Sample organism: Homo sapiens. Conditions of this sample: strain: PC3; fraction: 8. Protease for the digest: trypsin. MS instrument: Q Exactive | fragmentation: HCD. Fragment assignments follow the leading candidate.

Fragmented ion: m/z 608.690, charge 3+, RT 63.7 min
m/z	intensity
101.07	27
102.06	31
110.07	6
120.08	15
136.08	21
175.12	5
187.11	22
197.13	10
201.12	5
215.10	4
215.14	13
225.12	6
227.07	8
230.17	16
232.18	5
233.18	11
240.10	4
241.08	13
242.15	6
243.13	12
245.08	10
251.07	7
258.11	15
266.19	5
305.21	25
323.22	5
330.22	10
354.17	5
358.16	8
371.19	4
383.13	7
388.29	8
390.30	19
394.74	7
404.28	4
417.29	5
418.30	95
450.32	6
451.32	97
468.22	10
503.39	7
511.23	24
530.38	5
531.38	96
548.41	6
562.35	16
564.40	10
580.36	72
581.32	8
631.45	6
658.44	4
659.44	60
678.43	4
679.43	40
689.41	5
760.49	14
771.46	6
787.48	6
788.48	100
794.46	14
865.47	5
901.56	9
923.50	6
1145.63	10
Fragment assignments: 101.07 (imm(Q)) | 102.06 (imm(E)) | 187.11 (int. DV-CO) | 215.10 (int. DV) | 215.14 (int. EL-CO) | 225.12 (int. EL-H2O) | 227.07 (int. ED-H2O) | 240.10 (int. QE-H2O) | 242.15 (int. IQ) | 243.13 (int. EL) | 245.08 (int. ED) | 258.11 (int. QE) | 305.21 (intact tag) | 358.16 (int. LED) | 371.19 (int. IQE) | 390.30 (a1) | 418.30 (b1) | 451.32 (y1) | 503.39 (a2) | 531.38 (b2) | 562.35 (y2-H2O) | 580.36 (y2) | 631.45 (a3) | 659.44 (b3) | 679.43 (y3) | 760.49 (a4) | 771.46 (b4-NH3) | 788.48 (b4) | 794.46 (y4) | 901.56 (b5) | 923.50 (y5) | 1145.63 (b7)
First choice: (tmtpro)-LIQELEDVEK(tmtpro)
Confidence: almost certain
Alternative assignments: nothing close
Mods: a TMTpro tag on the N-terminus and a TMTpro tag on K10
Theoretical neutral mass: 1823.0537 Da
Backbone bonds with an ion: 9 of 9
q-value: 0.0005
Protein's organism: Homo sapiens